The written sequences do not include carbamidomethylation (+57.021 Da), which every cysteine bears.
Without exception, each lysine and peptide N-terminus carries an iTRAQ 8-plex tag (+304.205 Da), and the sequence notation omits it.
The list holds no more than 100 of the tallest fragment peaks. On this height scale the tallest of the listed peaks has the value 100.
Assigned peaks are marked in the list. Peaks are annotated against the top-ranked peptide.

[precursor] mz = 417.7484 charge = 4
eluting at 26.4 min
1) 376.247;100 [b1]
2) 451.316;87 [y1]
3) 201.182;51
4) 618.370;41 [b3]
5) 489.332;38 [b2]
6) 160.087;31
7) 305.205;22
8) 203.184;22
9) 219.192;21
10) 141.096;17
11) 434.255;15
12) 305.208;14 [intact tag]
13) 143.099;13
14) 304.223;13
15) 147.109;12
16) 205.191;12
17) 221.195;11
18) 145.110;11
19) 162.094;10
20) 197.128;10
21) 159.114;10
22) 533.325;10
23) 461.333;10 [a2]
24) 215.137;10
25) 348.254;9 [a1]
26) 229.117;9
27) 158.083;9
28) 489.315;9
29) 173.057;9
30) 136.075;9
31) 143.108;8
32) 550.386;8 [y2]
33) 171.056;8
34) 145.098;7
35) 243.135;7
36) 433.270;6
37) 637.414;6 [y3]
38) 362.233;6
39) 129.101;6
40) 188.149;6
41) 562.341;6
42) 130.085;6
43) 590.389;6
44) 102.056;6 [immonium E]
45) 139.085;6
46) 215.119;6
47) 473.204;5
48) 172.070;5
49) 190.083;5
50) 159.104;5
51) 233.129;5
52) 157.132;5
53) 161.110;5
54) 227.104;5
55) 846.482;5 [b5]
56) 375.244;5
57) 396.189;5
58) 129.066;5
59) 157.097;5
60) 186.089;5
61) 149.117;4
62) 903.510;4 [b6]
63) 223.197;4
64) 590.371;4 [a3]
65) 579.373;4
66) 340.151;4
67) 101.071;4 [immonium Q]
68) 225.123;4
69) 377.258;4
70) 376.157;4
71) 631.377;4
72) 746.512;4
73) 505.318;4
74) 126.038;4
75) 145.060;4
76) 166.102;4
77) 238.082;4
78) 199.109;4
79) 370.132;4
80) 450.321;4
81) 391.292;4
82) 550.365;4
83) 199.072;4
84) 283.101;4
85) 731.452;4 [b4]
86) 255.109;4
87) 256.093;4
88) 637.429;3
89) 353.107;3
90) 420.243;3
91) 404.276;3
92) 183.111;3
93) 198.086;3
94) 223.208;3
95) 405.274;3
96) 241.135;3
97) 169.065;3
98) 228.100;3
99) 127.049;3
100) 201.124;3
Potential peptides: {"ALELDGQSVK": "99%"}
PTMs: only the fixed ones
Monoisotopic mass: 1666.9715 Da
Mass error: -4.2 ppm
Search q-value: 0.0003
Organism: Mus musculus
Residues the ladder does not order: none

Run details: The biological source of the sample is Mus musculus. Experimental condition: material: cultured fibroblast cells; time: 24 h treatment; medium: DMEM with 10% fetal bovine serum; mixed in run: normal NIH-3T3 and Ras-transformed NIH-3T3 cells treated with vehicle (DMSO), geldanamycin, PU-H71 or pochoxime A. Cleaved with trypsin. The instrument was TripleTOF 5600.